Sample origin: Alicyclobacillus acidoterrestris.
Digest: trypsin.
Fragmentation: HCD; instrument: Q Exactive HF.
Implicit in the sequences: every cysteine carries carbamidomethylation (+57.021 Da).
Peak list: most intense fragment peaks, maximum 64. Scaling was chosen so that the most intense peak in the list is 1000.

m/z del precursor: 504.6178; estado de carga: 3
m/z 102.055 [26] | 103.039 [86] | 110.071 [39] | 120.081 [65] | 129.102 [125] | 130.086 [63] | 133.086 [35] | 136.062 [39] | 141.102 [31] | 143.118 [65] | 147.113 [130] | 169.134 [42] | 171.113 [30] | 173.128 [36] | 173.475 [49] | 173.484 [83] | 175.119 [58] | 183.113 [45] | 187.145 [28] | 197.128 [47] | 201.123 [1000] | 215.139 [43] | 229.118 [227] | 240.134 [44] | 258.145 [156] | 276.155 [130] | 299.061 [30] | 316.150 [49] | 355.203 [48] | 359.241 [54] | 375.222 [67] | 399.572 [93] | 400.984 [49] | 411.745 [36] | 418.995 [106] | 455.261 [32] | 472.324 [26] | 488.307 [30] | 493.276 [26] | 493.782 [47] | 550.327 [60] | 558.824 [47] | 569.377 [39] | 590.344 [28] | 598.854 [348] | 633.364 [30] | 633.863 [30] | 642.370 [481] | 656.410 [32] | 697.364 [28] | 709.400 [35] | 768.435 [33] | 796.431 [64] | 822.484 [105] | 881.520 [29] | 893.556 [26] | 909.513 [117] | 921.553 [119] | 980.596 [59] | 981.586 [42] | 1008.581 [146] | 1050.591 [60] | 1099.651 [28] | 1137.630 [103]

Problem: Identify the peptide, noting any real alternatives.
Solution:
* DLSPLDRQVLVEK: 99%

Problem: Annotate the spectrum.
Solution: 147.113 (y(1)), 276.155 (y(2)), 375.222 (y(3)), 488.307 (y(4)), 493.782 (y(8)²⁺), 1099.651 (y(9)), 550.327 (y(9)²⁺), 598.854 (y(10)²⁺), 399.572 (y(10)³⁺), 642.370 (y(11)²⁺), 229.118 (b(2)), 316.150 (b(3)), 1137.630 (b(10)), 129.102 (y(1)-H2O), 130.086 (y(1)-NH3), 258.145 (y(2)-H2O), 590.344 (y(10)-NH3²⁺), 633.364 (y(11)-H2O²⁺), 201.123 (a(2)), 709.400 (internal PLDRQV), 102.055 (E immonium), 633.863 (y(11)-H2O²⁺+i)